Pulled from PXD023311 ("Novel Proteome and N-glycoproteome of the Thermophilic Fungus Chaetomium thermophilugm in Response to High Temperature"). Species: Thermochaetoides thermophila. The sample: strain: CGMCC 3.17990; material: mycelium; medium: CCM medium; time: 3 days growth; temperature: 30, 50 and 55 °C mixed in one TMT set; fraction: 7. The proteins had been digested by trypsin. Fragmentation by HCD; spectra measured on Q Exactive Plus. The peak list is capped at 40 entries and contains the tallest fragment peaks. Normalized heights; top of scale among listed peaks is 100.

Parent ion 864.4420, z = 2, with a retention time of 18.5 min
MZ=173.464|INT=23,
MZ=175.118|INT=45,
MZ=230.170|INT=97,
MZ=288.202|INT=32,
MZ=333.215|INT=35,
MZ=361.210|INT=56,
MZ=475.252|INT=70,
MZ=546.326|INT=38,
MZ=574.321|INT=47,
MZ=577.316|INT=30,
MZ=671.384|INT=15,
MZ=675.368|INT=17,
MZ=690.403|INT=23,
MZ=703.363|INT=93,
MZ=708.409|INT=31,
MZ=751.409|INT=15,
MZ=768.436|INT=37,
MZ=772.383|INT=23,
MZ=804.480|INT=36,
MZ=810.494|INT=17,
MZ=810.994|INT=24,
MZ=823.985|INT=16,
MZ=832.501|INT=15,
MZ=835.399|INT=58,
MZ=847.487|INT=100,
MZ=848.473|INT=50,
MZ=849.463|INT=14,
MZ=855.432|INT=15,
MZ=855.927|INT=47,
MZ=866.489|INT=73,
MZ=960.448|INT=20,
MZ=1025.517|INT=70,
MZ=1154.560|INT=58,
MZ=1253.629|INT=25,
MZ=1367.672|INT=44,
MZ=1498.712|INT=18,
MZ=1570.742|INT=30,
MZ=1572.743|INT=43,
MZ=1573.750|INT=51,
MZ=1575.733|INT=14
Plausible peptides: {"(+229.16)-MNVEC(+57.02)PPPLTNAR": "fairly high, 95%"}
Modified residues: a TMT 6/10/11-plex tag on the N-terminus and carbamidomethylation on C5; Calculated mass: 1726.8698 Da; Matched intensity: 54%; Bonds covered: 8 of 12; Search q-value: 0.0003; Observed mass: 1726.869 Da; Residues whose order the peaks leave open: C5-P6, L9-A12
Fragment matches: 175.118 (y1); 671.384 (y6); 768.436 (y7); 1025.517 (y9); 1253.629 (y11); 1367.672 (y12); 361.210 (b1); 475.252 (b2); 574.321 (b3); 703.363 (b4); 960.448 (b6); 1154.560 (b8); 751.409 (y7-NH3); 333.215 (a1); 546.326 (a3); 675.368 (a4); 855.432 (prec-H2O²⁺); 855.927 (prec-NH3²⁺); 230.170 (tag ion)